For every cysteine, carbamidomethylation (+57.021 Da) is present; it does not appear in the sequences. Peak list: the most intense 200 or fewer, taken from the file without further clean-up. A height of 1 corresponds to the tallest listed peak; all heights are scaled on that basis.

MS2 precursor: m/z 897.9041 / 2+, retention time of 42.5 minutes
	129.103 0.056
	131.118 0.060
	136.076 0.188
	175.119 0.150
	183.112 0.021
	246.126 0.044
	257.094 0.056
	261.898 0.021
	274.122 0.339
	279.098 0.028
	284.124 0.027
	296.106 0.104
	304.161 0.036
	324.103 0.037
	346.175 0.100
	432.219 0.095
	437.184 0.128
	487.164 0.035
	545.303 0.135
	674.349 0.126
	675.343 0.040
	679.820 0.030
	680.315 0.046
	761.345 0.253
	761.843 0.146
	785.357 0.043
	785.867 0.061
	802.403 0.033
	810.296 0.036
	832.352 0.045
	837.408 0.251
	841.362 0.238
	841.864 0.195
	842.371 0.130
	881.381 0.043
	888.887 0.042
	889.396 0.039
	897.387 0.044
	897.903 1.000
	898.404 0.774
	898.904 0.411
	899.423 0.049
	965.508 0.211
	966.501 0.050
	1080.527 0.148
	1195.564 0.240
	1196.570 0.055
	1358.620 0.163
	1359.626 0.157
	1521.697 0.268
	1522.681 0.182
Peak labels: 175.119 = y1 +R, 304.161 = y2 +E, 432.219 = y3 +Q, 545.303 = y4 +I, 674.349 = y5 +E, 837.408 = y6 +Y, 965.508 = y7 +K, 1080.527 = y8 +D, 1195.564 = y9 +D, 1358.620 = y10 +Y, 679.820 = y10(2+), 1521.697 = y11 +Y, 761.345 = y11(2+), 841.362 = y12(2+) +C, 274.122 = b2 +IC, 437.184 = b3 +Y, 832.352 = y12-H2O(2+), 246.126 = a2, 888.887 = p-H2O(2+), 897.903 = p(2+), 279.098 = internal-YD, 296.106 = internal-CY-CO, 324.103 = internal-CY, 487.164 = internal-CYY, 136.076 = imm(Y), 761.843 = y11(2+) M+1, 841.864 = y12(2+) M+1, 842.371 = y12(2+) M+2, 889.396 = p-H2O(2+) M+1, 898.404 = p(2+) M+1, 898.904 = p(2+) M+2, 1196.570 = y9 M+1, 1359.626 = y10 M+1
What it could be: {"ICYYDDKYEIQER": 0.99}
Chemical formula: C79H115N19O27S | Protein match: Zinc finger CCHC domain-containing protein 7 (ZCCHC7, Q8N3Z6) | Location: 378-390 | Neutral mass: 1793.794 Da

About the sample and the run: Species sampled: Homo sapiens. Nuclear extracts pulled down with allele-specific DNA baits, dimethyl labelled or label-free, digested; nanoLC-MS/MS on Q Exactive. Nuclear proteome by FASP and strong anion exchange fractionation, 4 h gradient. Recorded for this sample: strain: LoVo. For these spectra the fragmentation method was HCD.